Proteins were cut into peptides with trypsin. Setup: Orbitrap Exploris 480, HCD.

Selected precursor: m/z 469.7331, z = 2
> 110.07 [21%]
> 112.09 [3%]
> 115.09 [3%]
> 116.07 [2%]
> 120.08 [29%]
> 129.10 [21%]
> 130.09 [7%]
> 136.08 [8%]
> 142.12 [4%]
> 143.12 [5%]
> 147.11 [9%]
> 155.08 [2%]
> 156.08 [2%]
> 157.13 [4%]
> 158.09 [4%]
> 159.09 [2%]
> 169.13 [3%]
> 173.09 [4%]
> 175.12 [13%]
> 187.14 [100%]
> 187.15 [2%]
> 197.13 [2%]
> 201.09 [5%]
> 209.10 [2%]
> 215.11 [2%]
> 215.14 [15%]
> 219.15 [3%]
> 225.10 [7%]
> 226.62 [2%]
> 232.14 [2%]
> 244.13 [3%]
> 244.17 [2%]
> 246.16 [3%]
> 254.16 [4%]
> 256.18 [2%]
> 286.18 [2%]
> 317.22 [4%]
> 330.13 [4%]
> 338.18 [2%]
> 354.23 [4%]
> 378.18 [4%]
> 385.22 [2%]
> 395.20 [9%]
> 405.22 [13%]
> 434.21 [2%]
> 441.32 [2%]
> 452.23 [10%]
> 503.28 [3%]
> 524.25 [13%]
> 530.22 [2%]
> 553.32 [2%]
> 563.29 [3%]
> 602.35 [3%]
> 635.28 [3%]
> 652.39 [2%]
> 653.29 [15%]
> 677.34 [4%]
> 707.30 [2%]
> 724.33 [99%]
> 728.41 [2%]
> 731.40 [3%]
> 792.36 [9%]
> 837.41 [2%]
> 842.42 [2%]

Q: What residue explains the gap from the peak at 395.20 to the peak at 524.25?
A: A residue mass of 129.04, that of glutamate (E), matches the observed gap of 129.05.

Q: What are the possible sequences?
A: TIAEEYGR (0.99)

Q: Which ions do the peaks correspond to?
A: {"imm R-NH3": 112.09, "imm Y": 136.08, "y1-NH3": 158.09, "internal-AE-CO": 173.09, "y1": 175.12, "a2": 187.14, "b2-H2O": 197.13, "internal-AE": 201.09, "y2-NH3": 215.11, "b2": 215.14, "y2": 232.14, "b3": 286.18, "internal-AEE": 330.13, "y3-NH3": 378.18, "y3": 395.20, "y4": 524.25, "y5-H2O": 635.28, "y5": 653.29, "y6-NH3": 707.30, "y6": 724.33, "y7": 837.41}

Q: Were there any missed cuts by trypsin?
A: No missed cleavages.